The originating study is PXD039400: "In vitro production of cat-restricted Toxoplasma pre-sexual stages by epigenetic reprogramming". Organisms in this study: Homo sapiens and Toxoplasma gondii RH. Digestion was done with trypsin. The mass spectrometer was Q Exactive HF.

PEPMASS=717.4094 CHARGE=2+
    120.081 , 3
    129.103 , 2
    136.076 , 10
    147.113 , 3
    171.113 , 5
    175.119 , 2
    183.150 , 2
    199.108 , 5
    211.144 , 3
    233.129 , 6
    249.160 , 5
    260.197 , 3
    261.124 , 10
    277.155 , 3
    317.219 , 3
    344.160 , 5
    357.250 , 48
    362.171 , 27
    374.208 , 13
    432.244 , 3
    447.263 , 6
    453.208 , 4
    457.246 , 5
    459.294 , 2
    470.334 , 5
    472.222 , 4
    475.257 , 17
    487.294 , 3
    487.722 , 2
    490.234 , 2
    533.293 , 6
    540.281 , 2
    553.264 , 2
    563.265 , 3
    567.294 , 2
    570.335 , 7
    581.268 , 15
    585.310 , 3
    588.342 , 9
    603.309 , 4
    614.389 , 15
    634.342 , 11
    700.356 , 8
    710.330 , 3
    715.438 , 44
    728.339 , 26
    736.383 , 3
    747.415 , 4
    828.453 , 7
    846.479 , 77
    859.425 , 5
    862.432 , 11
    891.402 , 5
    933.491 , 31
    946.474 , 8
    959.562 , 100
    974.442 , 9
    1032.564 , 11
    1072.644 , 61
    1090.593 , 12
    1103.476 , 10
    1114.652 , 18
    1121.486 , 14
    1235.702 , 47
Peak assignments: y1-18 (129.103), imm(Y) (136.076), y1 (147.113), a2 (171.113), int(LP-28) (183.150), b2 (199.108), int(LP) (211.144), int(PY-28) (233.129), int(YL-28) (249.160), y2 (260.197), int(PY) (261.124), int(YL) (277.155), b3-18 (344.160), y3 (357.250), b3 (362.171), int(PYL) (374.208), a4 (447.263), b4-18 (457.246), y4 (470.334), b4 (475.257), int(PYLL) (487.294), b5-18 (570.335), b5 (588.342), y6 (614.389), y7 (715.438), y8 (846.479), b9-18 (946.474), y9 (959.562), y10 (1072.644), y11 (1235.702)
Peptide matches:
* TPYLLMTGSLPLK 0.99
Formula: C67H112N14O18S; Calculated monoisotopic mass: 1432.8000 Da; Intensity explained: 69%; Backbone bonds with an ion: 10 of 12; Observed mass: 1432.804 Da; Residues whose order the peaks leave open: T1-P2, G8-S9
Probable co-eluting peptide: HTDVQFYTEVGEITTDLGK (3+, m/z 718.35): y3 (317.219), y4 (432.244), b4 (453.208), y5 (533.293), b5 (581.268), y6 (634.342), b6 (728.339), b7 (891.402), y9 (933.491), y10 (1032.564), b9 (1121.486)